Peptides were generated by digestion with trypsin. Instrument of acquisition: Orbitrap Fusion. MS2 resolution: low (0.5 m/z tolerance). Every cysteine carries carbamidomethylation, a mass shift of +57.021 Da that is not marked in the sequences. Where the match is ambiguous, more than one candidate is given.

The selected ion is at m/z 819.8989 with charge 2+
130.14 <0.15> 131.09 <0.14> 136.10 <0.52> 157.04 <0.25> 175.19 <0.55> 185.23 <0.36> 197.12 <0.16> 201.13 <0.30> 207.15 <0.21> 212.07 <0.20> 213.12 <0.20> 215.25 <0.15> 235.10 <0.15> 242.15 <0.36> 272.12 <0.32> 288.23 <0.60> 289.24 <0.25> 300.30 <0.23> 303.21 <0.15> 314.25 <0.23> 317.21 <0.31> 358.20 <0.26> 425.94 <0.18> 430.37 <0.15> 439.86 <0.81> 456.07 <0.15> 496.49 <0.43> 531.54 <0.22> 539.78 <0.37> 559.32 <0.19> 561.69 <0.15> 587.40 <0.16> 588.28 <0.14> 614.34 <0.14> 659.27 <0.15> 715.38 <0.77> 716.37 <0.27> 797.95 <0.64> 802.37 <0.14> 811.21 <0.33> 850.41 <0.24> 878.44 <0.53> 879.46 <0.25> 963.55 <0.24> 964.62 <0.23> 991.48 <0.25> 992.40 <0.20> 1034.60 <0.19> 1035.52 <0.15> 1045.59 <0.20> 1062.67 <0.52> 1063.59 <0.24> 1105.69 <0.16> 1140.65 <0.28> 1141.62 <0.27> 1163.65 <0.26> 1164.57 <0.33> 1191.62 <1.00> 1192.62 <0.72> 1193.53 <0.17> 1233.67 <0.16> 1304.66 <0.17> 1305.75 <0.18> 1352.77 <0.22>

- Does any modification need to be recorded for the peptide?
  No modifications to list.

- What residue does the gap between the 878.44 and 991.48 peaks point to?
  A gap of 113.04 fits leucine or isoleucine (L/I), residue mass 113.08.

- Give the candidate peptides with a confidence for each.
  RACQAQYLAELQTS
Certainty: 99%

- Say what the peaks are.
  136.10 [immonium Y] | 207.15 [y2] | 430.37 [y4-18] | 439.86 [b7^2+] | 496.49 [b8^2+] | 559.32 [a5 or y5-18] | 587.40 [b5] | 715.38 [b6] | 716.37 [b6 13C] | 811.21 [p-18^2+] | 878.44 [b7] | 879.46 [b7 13C] | 963.55 [a8] | 991.48 [b8] | 1034.60 [y9-18 or a9] | 1045.59 [b9-17] | 1062.67 [b9] | 1063.59 [b9 13C] | 1105.69 [y10-18] | 1163.65 [a10] | 1191.62 [b10] | 1192.62 [b10 13C] | 1233.67 [y11-18] | 1304.66 [b11]

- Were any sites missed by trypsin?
  1 found, after R1.